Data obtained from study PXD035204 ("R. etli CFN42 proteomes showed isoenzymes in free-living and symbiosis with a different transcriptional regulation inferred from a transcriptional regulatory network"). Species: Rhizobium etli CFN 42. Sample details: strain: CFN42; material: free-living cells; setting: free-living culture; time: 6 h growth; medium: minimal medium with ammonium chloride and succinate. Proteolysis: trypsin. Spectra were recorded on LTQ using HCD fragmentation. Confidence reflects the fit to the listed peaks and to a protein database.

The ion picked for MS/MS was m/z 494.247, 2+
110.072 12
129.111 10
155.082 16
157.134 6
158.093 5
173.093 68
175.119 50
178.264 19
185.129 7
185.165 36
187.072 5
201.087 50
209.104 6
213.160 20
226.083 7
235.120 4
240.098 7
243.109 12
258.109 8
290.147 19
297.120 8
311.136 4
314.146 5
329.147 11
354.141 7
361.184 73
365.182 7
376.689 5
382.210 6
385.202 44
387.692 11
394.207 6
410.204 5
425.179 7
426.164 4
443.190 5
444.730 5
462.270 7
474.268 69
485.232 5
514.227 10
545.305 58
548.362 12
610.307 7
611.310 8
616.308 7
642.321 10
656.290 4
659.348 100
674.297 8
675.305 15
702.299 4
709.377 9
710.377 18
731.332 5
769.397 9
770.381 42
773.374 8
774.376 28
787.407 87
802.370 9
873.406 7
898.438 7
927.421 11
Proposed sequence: AEQNALADR (99%)
Modifications: none | Formula: C39H66N14O16 | Calculated monoisotopic mass: 986.4781 Da | Intensity explained: 69% | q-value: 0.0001 | Order not shown by the fragments: A1-E2
Ion assignments: 175.119 [y1], 290.147 [y2], 361.184 [y3], 474.268 [y4], 545.305 [y5], 659.348 [y6], 787.407 [y7], 394.207 [y7^2], 201.087 [b2], 329.147 [b3], 443.190 [b4], 514.227 [b5], 158.093 [y1-NH3], 642.321 [y6-NH3], 769.397 [y7-H2O], 770.381 [y7-NH3], 385.202 [y7-H2O^2], 898.438 [y8-H2O], 311.136 [b3-H2O], 425.179 [b4-H2O], 426.164 [b4-NH3], 173.093 [a2], 157.134 [AL-CO internal], 185.129 [AL internal], 187.072 [AD internal], 240.098 [EQ-H2O internal], 243.109 [QN internal], 258.109 [EQ internal], 314.146 [QNA internal]